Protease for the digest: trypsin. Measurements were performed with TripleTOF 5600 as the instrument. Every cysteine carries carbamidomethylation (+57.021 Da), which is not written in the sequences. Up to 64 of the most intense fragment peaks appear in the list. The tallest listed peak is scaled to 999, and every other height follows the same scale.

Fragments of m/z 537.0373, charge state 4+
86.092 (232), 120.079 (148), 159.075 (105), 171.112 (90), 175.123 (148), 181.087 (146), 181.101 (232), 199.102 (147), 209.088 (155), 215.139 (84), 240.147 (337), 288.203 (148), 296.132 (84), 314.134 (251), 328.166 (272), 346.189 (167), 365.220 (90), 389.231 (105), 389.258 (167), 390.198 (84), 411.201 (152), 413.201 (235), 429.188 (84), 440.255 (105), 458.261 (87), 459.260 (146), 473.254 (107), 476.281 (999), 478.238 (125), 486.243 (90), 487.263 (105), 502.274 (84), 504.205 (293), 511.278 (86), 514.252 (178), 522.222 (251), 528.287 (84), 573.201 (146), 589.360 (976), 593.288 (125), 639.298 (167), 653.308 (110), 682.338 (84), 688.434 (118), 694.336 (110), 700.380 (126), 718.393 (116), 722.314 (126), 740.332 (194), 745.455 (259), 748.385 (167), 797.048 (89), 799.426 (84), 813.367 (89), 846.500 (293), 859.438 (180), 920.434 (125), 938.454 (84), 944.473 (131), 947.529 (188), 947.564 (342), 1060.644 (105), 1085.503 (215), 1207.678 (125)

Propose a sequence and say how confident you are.
EPPTDVTPTFLTTGVLSTLR
Conf.: 0.99
Runners-up: none

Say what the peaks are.
y4	476.281
y5	589.360
y9	947.564
y8	846.500
y7	745.455
internal-PTD	314.134
b5-H2O	522.222
internal-PTDV	413.201
b10	1085.503
b7	740.332
internal-PTDVT	514.252
y3	389.258
b6	639.298
b2-H2O	209.088
F immonium	120.079
y2	288.203
y4-NH3	459.260
b9-H2O	920.434
y6	688.434
internal-TG	159.075
y10	1060.644
internal-LT	215.139
b9	938.454

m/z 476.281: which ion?
The peak at m/z 476.281 is y4: the last 4 residues (STLR), charge 1+.

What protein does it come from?
GMP synthase [glutamine-hydrolyzing] (GMPS, P49915), residues 570 to 589.

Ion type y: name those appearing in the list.
y2, y3, y4, y5, y6, y7, y8, y9 and y10.

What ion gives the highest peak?
The peak at m/z 476.281 belongs to y4, i.e. the last 4 residues (STLR), charge 1+.